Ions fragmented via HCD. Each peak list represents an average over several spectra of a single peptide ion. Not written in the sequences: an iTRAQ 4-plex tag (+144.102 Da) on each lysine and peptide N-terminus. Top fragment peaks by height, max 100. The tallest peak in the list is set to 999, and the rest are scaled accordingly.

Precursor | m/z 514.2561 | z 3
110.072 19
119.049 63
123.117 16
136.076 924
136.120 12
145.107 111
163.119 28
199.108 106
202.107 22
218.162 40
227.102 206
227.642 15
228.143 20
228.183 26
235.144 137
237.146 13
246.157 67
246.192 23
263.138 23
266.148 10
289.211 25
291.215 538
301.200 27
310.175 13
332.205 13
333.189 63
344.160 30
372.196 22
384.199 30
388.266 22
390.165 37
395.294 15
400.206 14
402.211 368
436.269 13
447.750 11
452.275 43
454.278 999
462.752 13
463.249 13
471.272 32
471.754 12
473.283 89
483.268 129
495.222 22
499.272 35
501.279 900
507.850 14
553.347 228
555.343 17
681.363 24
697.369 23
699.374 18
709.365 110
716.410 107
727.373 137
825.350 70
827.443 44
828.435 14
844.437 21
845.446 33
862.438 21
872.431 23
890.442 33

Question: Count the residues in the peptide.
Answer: The peptide has 10 residues.

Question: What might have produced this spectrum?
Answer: TSS(+79.97)VPEYVYK
Match probability: 0.95

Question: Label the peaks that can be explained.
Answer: y1 291.215; y2 454.278; y2(2+) 227.642; y3 553.347; y4 716.410; y5 845.446; y6(2+) 471.754; b1 246.157; b2 333.189; b6 825.350; y2-H2O 436.269; y5-H2O 827.443; y6-H2O(2+) 462.752; b3-H3PO4 402.211; b4-H3PO4 501.279; b6-H3PO4 727.373; b7-H3PO4 890.442; a1 218.162; PE-CO internal 199.108; PE internal 227.102; YV-CO internal 235.144; YV internal 263.138; PEY internal 390.165; imm. Y 136.076; whole tag 145.107; y6-H2O(2+) isotope 463.249; y5-H2O isotope 828.435

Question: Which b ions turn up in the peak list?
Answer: b1, b2 and b6.

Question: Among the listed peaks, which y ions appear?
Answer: y1, y2, y3, y4, y5 and y6.

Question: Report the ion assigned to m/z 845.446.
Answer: m/z: 845.446 | Ion: y5 | Description: the last 5 residues (EYVYK), charge 1+